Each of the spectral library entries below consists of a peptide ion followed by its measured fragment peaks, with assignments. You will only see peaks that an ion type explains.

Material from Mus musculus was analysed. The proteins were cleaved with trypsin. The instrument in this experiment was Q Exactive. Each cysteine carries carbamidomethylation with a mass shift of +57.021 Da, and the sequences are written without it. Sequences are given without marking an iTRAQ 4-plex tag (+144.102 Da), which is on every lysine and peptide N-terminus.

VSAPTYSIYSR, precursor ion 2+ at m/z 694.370
#1 136.076/13.1 immonium Y
#2 145.108/46.5 intact tag
#3 158.092/5.3 y1-NH3
#4 171.113/3.2 int. PT-CO
#5 175.119/31.2 y1
#6 199.108/5.8 int. PT
#7 216.182/16.5 a1
#8 244.178/17.9 b1
#9 245.124/6.4 y2-NH3
#10 251.103/3.3 int. YS
#11 262.151/3.9 y2
#12 313.199/6.7 b2-H2O
#13 331.209/17.1 b2
#14 344.161/3.8 int. PTY-H2O
#15 362.170/4.5 int. PTY
#16 374.252/14.1 a3
#17 384.236/12.8 b3-H2O
#18 402.247/30.7 b3
#19 408.187/9.7 y3-NH3
#20 425.215/6.8 y3
#21 449.202/9.4 int. PTYS
#22 538.297/3.5 y4
#23 582.336/4.0 b5-H2O
#24 600.351/4.1 b5
#25 625.331/8.8 y5
#26 685.370/4.8 precursor-H2O^2
#27 788.394/9.7 y6
#28 832.431/7.9 b7-H2O
#29 889.440/10.4 y7
#30 968.481/8.1 y8-H2O
#31 969.474/8.8 y8-NH3
#32 986.494/100.0 y8
#33 1057.531/23.3 y9
#34 1126.551/7.9 y10-H2O
#35 1144.562/91.1 y10
ID confidence: 0.99

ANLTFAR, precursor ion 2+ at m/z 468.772
#1 120.081/27.5 immonium F
#2 145.109/60.2 intact tag
#3 158.092/26.8 y1-NH3
#4 175.119/100.0 y1
#5 188.151/10.4 a1
#6 216.146/11.5 b1
#7 229.129/18.7 y2-NH3
#8 246.156/38.1 y2
#9 330.189/17.2 b2
#10 376.197/10.4 y3-NH3
#11 415.279/13.1 a3
#12 443.274/18.1 b3
#13 494.273/18.1 y4
#14 526.310/26.4 b4-H2O
#15 544.320/10.5 b4
#16 607.357/12.6 y5
#17 704.370/15.5 y6-NH3
#18 721.399/37.1 y6
ID confidence: 0.99

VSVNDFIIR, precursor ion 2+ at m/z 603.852
#1 120.081/11.5 immonium F
#2 145.109/36.2 intact tag
#3 158.092/4.1 y1-NH3
#4 175.119/40.9 y1
#5 216.183/14.8 a1
#6 230.077/2.8 int. ND
#7 244.177/14.3 b1
#8 261.160/2.4 int. FI
#9 271.177/10.9 y2-NH3
#10 288.202/6.5 y2
#11 329.146/3.0 int. VND
#12 331.210/14.4 b2
#13 377.145/7.3 int. NDF
#14 401.287/3.0 y3
#15 402.282/5.2 a3
#16 412.268/3.3 b3-H2O
#17 416.177/5.4 int. SVND
#18 430.278/7.6 b3
#19 490.230/4.2 int. NDFI
#20 531.330/2.5 y4-NH3
#21 544.322/6.0 b4
#22 548.356/59.1 y4
#23 594.844/3.8 precursor-H2O^2
#24 659.349/34.4 b5
#25 663.382/6.4 y5
#26 760.397/4.1 y6-NH3
#27 777.425/20.5 y6
#28 806.418/19.3 b6
#29 876.495/13.4 y7
#30 919.501/6.4 b7
#31 945.518/3.7 y8-H2O
#32 946.505/3.5 y8-NH3
#33 963.526/100.0 y8
ID confidence: 0.99

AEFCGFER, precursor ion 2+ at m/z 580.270
#1 120.081/40.1 immonium F
#2 133.043/9.6 immonium C(cam)
#3 145.108/80.7 intact tag
#4 158.093/17.6 y1-NH3
#5 175.119/100.0 y1
#6 188.150/25.4 a1
#7 216.146/29.7 b1
#8 287.135/12.9 y2-NH3
#9 317.194/15.0 a2
#10 345.189/36.0 b2
#11 365.127/18.6 int. FCG
#12 464.263/15.1 a3
#13 492.258/22.8 b3
#14 494.172/8.4 int. EFCG
#15 508.251/22.9 y4
#16 651.255/13.8 y5-NH3
#17 652.291/10.5 b4
#18 668.282/31.7 y5
#19 709.310/35.8 b5
#20 798.329/8.8 y6-NH3
#21 815.351/72.2 y6
#22 828.383/16.1 a6
#23 856.378/11.1 b6
#24 926.384/9.6 y7-H2O
#25 944.393/71.8 y7
ID confidence: 0.99

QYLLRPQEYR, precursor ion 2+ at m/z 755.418
#1 136.076/14.7 immonium Y
#2 145.108/26.8 intact tag
#3 158.092/15.0 y1-NH3
#4 175.119/63.2 y1
#5 226.118/15.7 int. PQ
#6 245.171/14.1 a1
#7 273.168/42.8 b1
#8 321.155/11.1 y2-NH3
#9 338.182/100.0 y2
#10 355.161/14.1 int. PQE
#11 436.232/29.7 b2
#12 518.225/6.5 int. PQEY
#13 521.322/13.9 a3
#14 549.315/33.6 b3
#15 586.829/6.7 b8^2
#16 634.404/5.2 a4
#17 662.400/20.4 b4
#18 674.327/5.1 y5-H2O
#19 675.308/17.3 y5-NH3
#20 692.337/46.0 y5
#21 746.907/42.3 precursor-NH3^2
#22 790.501/4.6 a5
#23 801.475/25.7 b5-NH3
#24 818.494/11.9 b5
#25 831.410/10.5 y6-NH3
#26 944.499/19.9 y7-NH3
#27 961.524/4.9 y7
#28 1043.617/5.4 b7
#29 1057.576/10.6 y8-NH3
#30 1144.657/46.7 a8
#31 1172.653/28.6 b8
#32 1220.644/27.3 y9-NH3
ID confidence: 0.99

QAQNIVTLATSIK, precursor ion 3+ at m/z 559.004
#1 145.109/22.6 intact tag
#2 183.112/5.9 int. VT-H2O
#3 187.144/11.0 int. TL-CO
#4 201.123/5.8 int. VT
#5 215.139/7.7 int. TL
#6 273.169/5.9 b1
#7 291.215/100.0 y1
#8 323.205/5.2 y5-H2O^2
#9 404.299/34.4 y2
#10 472.262/14.9 b3
#11 491.331/25.5 y3
#12 586.307/82.9 b4
#13 592.379/34.3 y4
#14 645.406/13.7 y5-H2O
#15 663.417/26.8 y5
#16 671.395/5.7 a5
#17 699.392/59.1 b5
#18 776.501/7.0 y6
#19 798.459/12.6 b6
#20 859.538/8.3 y7-H2O
#21 877.548/13.3 y7
#22 881.498/24.8 b7-H2O
#23 899.507/7.2 b7
ID confidence: 0.99